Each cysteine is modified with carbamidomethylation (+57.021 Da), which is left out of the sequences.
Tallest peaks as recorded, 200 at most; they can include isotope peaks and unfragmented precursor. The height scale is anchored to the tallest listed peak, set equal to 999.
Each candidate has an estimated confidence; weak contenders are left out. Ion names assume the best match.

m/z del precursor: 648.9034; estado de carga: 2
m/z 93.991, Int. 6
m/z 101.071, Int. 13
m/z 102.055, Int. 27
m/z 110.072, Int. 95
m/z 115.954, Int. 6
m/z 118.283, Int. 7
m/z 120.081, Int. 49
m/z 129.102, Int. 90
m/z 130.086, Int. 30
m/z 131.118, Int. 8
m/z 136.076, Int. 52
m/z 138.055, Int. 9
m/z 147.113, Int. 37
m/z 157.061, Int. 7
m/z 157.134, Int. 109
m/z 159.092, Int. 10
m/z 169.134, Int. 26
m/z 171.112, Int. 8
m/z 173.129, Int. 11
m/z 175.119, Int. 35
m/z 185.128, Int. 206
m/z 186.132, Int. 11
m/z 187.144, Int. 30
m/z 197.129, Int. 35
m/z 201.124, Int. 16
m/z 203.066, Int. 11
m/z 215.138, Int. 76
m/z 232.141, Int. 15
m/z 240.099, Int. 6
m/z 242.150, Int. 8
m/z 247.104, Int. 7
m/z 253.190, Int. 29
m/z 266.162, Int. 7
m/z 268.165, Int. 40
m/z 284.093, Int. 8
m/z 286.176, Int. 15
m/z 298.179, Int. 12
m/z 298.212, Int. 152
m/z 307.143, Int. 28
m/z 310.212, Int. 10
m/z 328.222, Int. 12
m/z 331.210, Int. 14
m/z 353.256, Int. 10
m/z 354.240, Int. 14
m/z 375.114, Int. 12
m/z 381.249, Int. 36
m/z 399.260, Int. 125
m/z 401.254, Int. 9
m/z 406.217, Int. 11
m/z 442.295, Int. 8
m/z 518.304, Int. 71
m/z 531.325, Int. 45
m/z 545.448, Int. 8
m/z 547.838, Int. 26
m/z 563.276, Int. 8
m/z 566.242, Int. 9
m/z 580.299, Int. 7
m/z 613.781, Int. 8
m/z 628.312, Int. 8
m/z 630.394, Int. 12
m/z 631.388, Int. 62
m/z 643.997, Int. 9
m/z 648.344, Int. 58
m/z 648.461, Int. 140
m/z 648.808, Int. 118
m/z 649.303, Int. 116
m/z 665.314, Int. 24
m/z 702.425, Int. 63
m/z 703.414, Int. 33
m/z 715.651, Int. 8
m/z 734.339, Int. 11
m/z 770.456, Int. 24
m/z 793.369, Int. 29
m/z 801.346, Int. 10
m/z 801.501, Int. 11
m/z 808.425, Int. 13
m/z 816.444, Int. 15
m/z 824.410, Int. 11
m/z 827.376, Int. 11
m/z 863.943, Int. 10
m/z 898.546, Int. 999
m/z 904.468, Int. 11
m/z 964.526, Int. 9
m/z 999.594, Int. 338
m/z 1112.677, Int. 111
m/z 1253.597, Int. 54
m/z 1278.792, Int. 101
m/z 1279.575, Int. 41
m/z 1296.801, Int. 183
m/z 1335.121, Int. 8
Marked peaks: 147.113 y_1, 518.304 y_5, 631.388 y_6, 702.425 y_7, 801.501 y_8, 401.254 y_8²⁺, 898.546 y_9, 999.594 y_10, 1112.677 y_11, 185.128 b_2, 298.212 b_3, 399.260 b_4, 129.102 y_1-H2O, 130.086 y_1-NH3, 547.838 y_11-H2O²⁺, 381.249 b_4-H2O, 157.134 a_2, 1296.801 prec, 169.134 int. PV-CO, 171.112 int. VA, 173.129 int. IS-CO, 187.144 int. LT-CO, 197.129 int. PV, 201.124 int. IS, 215.138 int. LT, 268.165 int. PVA, 310.212 int. LLT-H2O, 328.222 int. LLT, 186.132 b_2+i
Sequence: ALLTPVAISAGRK
How sure: 99%
Mods: none
Chemical formula: C58H105N17O16
Theoretical neutral mass: 1295.7925 Da
Mass error: -0.2 ppm
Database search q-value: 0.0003
Protein match: Glutathione reductase (NEMVEDRAFT_v1g164144, A7RYC0)
Observed mass: 1295.792 Da

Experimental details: This sample is of Nematostella vectensis origin. Digestion protease: trypsin. Spectra were acquired on Q Exactive. Fragment peaks have been charge-reduced to 1+ wherever their charge could be determined.